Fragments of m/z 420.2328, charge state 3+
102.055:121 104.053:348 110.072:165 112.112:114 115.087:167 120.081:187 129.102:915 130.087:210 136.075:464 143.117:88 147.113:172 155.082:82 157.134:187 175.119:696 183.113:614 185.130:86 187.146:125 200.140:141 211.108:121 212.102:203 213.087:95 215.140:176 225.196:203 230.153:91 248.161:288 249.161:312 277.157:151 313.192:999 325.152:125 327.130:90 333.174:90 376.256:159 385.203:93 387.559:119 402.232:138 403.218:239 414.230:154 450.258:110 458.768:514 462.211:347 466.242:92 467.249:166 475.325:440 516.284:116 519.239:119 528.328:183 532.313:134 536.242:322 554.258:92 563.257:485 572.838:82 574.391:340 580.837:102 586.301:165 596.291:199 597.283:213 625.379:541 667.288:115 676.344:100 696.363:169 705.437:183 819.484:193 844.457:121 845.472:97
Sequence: QVDPNMVVKTK
Confidence: 99%
Not ruled out: none found
Modifications: none
Calculated monoisotopic mass: 1257.6751 Da
Error: +1.2 ppm
Bonds covered: 9 of 10
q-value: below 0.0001
From protein: site-specific DNA-methyltransferase (adenine-specific) (Amuc_1915, B2UNL2)
Position in protein: 624-634
Neutral mass: 1257.677 Da
Residues whose order the peaks leave open: Q1-V2
Peak identities: [(129.102, "y1-H2O"), (458.768, "y8++"), (475.325, "y4"), (104.053, "immonium M"), (574.391, "y5"), (536.242, "b5-H2O"), (248.161, "y2"), (130.087, "y1-NH3"), (819.484, "y7"), (705.437, "y6"), (147.113, "y1"), (376.256, "y3"), (414.230, "precursor-H2O+++"), (200.140, "a2"), (325.152, "b3-H2O"), (211.108, "b2-NH3"), (516.284, "y9++"), (667.288, "b6-H2O"), (450.258, "y8-NH3++"), (554.258, "b5"), (230.153, "y2-H2O"), (327.130, "internal-DPN")]

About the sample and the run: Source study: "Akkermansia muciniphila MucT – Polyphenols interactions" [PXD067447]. The material is from Akkermansia muciniphila ATCC BAA-835. The protease used was trypsin. Precursors were fragmented using HCD; instrument: Orbitrap Exploris 480.